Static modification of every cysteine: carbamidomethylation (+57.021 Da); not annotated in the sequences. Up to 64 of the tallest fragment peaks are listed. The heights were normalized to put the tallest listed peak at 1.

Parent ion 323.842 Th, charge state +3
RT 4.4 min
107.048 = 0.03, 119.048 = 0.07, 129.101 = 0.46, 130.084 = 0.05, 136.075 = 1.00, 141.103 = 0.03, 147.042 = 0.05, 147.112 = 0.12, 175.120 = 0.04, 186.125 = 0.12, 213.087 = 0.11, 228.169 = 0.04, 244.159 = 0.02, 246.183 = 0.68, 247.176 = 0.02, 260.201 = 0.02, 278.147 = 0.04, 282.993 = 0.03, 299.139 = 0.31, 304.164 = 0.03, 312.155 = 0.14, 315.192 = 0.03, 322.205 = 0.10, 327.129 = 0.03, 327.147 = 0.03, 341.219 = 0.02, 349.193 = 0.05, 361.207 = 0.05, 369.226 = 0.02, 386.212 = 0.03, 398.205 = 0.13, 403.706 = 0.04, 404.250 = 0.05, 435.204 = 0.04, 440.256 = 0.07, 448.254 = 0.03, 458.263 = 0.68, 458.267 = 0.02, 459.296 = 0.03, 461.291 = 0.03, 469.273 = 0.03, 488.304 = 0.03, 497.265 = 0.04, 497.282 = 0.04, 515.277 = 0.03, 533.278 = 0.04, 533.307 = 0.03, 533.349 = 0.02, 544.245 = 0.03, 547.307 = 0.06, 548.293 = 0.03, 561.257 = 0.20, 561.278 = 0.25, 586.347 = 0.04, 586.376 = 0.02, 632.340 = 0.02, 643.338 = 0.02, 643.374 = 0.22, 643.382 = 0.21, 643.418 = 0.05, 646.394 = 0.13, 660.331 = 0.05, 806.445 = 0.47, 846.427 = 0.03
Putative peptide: YYGKPDVK - 99%
Backbone bonds with an ion: 7 of 7
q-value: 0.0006
Neutral mass: 968.504 Da
Fragment assignments:
107.048 = 0.03 ?, 119.048 = 0.07 ?, 129.101 = 0.46 y_1-H2O, 130.084 = 0.05 y_1-NH3, 136.075 = 1.00 immonium Y, 141.103 = 0.03 ?, 147.042 = 0.05 ?, 147.112 = 0.12 y_1, 175.120 = 0.04 ?, 186.125 = 0.12 internal-GK, 213.087 = 0.11 internal-PD, 228.169 = 0.04 y_2-H2O, 244.159 = 0.02 ?, 246.183 = 0.68 y_2, 247.176 = 0.02 ?, 260.201 = 0.02 ?, 278.147 = 0.04 ?, 282.993 = 0.03 ?, 299.139 = 0.31 a_2, 304.164 = 0.03 ?, 312.155 = 0.14 internal-PDV, 315.192 = 0.03 ?, 322.205 = 0.10 ?, 327.129 = 0.03 b_2, 327.147 = 0.03 ?, 341.219 = 0.02 ?, 349.193 = 0.05 ?, 361.207 = 0.05 y_3, 369.226 = 0.02 ?, 386.212 = 0.03 ?, 398.205 = 0.13 internal-GKPD, 403.706 = 0.04 ?, 404.250 = 0.05 ?, 435.204 = 0.04 ?, 440.256 = 0.07 y_4-H2O, 448.254 = 0.03 ?, 458.263 = 0.68 y_4, 458.267 = 0.02 ?, 459.296 = 0.03 ?, 461.291 = 0.03 ?, 469.273 = 0.03 ?, 488.304 = 0.03 ?, 497.265 = 0.04 ?, 497.282 = 0.04 ?, 515.277 = 0.03 ?, 533.278 = 0.04 ?, 533.307 = 0.03 ?, 533.349 = 0.02 ?, 544.245 = 0.03 ?, 547.307 = 0.06 ?, 548.293 = 0.03 ?, 561.257 = 0.20 ?, 561.278 = 0.25 ?, 586.347 = 0.04 y_5, 586.376 = 0.02 ?, 632.340 = 0.02 ?, 643.338 = 0.02 ?, 643.374 = 0.22 y_6, 643.382 = 0.21 ?, 643.418 = 0.05 ?, 646.394 = 0.13 ?, 660.331 = 0.05 ?, 806.445 = 0.47 y_7, 846.427 = 0.03 ?

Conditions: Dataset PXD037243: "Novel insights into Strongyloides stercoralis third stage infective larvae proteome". Organism of origin: Strongyloides stercoralis. The study characterises the proteome of Strongyloides stercoralis infective third-stage larvae (iL3) cultured from the stool of an infected person. Identified proteins were annotated by GO and InterPro terms and screened for low homology and predicted B-cell epitopes to propose serodiagnostic candidates. There is no comparison between conditions. Experimental condition: material: infective third-stage larvae (iL3); time: 3 days agar plate culture; extract: RapiGest SF in TEAB lysate, tryptic digest. The digestion used trypsin. Spectra were acquired on TripleTOF 5600.